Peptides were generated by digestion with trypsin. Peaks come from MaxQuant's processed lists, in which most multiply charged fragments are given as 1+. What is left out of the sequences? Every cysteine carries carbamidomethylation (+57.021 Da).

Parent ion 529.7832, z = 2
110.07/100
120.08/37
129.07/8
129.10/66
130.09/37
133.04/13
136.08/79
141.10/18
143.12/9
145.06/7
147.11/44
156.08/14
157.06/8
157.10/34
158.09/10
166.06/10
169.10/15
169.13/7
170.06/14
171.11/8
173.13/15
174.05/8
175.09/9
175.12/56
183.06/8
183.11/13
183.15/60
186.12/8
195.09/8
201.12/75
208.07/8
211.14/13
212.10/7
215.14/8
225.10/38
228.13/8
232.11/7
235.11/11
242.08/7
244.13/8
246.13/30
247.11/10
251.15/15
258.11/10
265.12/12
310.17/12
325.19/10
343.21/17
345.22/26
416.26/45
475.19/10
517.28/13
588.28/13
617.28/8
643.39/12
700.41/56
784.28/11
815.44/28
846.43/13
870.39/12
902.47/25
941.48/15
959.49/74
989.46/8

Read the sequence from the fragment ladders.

Precursor at m/z 529.7832 and 2+, hence neutral mass 1057.552 Da.

y ions, from the C-terminus, starting at water plus a proton (19.018):
y1 175.12: +156.10 = R
y3 345.22: +170.10 = possibly A + V, or G + L/I (order not shown)
y4 416.26: +71.04 = A
y6 643.39: +227.13 = possibly A + R, or L/I + N, or Q + V (order not shown)
y7 700.41: +57.02 = G
y8 815.44: +115.03 = D
y9 902.47: +87.03 = S
y10 959.49: +57.02 = G
Delta mass, final y ion to intact peptide (MH+): 99.07 = V

The b series is read from the N-terminus and starts from a proton (1.007):
b? 157.10: +156.09 = possibly R, or G + V (order not shown)
b? 244.13: +87.03 = S

Putting the steps together: VGSDG(227.13 Da)A(170.10 Da)R. This is not a full sequence.

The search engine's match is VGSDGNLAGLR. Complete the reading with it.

NL weighs 227.127, for the gap of 227.13.
GL weighs 170.106, for the gap of 170.10.
The whole peptide comes to 1057.552 Da, against 1057.552 measured.

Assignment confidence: 0.99
Matched peaks: {"175.12": "y1+", "345.22": "y3+", "416.26": "y4+", "643.39": "y6+", "700.41": "y7+", "815.44": "y8+", "902.47": "y9+", "959.49": "y10+", "157.10": "b2+", "244.13": "b3+", "158.09": "y1-NH3+", "941.48": "y10-H2O+", "129.10": "a2+"}